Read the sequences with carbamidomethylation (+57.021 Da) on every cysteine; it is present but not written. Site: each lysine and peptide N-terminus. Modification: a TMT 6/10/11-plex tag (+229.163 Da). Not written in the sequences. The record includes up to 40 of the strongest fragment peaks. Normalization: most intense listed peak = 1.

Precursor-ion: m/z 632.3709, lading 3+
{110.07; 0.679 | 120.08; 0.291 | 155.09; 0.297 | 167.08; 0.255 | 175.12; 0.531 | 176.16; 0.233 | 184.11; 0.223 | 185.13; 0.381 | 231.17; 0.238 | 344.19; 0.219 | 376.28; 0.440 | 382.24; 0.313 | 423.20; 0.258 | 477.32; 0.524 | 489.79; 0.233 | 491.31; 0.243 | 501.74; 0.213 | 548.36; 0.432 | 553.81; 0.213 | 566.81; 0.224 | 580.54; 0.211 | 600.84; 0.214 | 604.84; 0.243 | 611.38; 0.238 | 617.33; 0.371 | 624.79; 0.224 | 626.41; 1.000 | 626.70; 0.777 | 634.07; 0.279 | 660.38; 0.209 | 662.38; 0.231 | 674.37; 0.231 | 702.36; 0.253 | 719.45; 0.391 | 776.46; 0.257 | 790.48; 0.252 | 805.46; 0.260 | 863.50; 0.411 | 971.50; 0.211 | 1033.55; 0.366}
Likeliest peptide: VLPSHVDQELATK
Posterior probability: 99%
Modifications: only the fixed ones
Molecular formula: C79[13C]8H145N19[15N]2O25
Calculated monoisotopic mass: 1894.0930 Da
Bonds covered: 7 of 12
Order not shown by the fragments: V1-S4, D7-Q8, E9-L10
Peak annotations: 110.07 immonium H | 376.28 y1 | 382.24 b5^2 | 477.32 y2 | 548.36 y3 | 626.41 b4 | 626.70 precursor-NH3^3 | 674.37 b10^2 | 790.48 y5 | 1033.55 y7

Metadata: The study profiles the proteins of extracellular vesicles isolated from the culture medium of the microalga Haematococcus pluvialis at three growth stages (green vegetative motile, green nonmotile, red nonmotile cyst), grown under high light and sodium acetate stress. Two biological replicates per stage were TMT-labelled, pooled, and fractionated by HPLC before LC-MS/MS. EVs isolated from culture medium; proteins extracted with an exosome protein kit, reduced with DTT, alkylated with iodoacetamide, trypsin digested, C18 desalted, TMT labelled, HPLC fractionated, LC-MS/MS, MaxQuant. Conditions of this sample: organism: Haematococcus pluvialis; material: extracellular vesicles from culture medium; treatment: high light (350 µmol/m2/s) and sodium acetate (45 mM) stress; extract: exosome protein extraction kit, tryptic peptides; method: TMT labelling, HPLC fractionation, LC-MS/MS. The enzyme used for digestion was trypsin.